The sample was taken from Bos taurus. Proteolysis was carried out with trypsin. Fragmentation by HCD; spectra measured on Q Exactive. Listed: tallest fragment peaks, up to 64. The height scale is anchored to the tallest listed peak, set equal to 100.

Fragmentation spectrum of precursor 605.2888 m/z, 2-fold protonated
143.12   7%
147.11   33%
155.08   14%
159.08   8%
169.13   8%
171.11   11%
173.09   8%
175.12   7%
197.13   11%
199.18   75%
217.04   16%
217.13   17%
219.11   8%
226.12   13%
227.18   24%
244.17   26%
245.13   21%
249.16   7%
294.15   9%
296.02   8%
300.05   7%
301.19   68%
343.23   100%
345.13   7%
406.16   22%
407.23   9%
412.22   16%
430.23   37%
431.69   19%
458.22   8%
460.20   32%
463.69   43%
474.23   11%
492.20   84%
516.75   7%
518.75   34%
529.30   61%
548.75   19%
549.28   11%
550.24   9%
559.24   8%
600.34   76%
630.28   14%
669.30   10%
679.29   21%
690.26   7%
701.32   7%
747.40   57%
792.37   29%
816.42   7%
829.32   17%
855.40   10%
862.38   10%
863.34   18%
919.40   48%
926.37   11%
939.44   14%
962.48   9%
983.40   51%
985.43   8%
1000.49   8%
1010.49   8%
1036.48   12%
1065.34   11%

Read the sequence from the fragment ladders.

The precursor sits at m/z 605.2888 with charge 2+, so the neutral mass is 1208.563 Da.

y series, read from the C-terminus, starting from water plus a proton (19.018):
y1 147.11: +128.09 = K
y2 294.15: +147.04 = M(+15.99)
y3 407.23: +113.08 = L/I
y5 669.30: +262.07 = maybe D + M(+15.99), or M + M; order not shown
y6 829.32: +160.02 = C(+57.02)
y7 926.37: +97.05 = P
y8 983.40: +57.03 = G
MH+ exceeds the last y ion by 226.17, corresponding to a gap consistent with L/I + L/I

Putting the steps together: [gap 226.17]GPC[Carbamidomethyl][gap 262.07]LM[Oxidation]K. This is not a full sequence. Each L may be isoleucine.

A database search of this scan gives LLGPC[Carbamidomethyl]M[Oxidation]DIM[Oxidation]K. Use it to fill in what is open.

226.17 = LL (calculated 226.168)
262.07 = M[Oxidation]D (calculated 262.062)
Calculated mass 1208.560 Da; observed 1208.563 Da.

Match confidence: confident
Fragment ions: y(1) at 147.11 | a(2) at 199.18 | b(2) at 227.18 | y(2) at 294.15 | y(3)-CH4SO at 343.23 | y(6)-H2O^2+ at 406.16 | y(3) at 407.23 | y(7)-CH4SO^2+ at 431.69 | y(8)-CH4SO^2+ at 460.20 | y(7)^2+ at 463.69 | y(8)^2+ at 492.20 | y(9)-CH4SO^2+ at 516.75 | y(9)^2+ at 548.75 | y(5) at 669.30 | y(6) at 829.32 | y(7)-CH4SO at 862.38 | y(8)-CH4SO at 919.40 | y(7) at 926.37 | y(8) at 983.40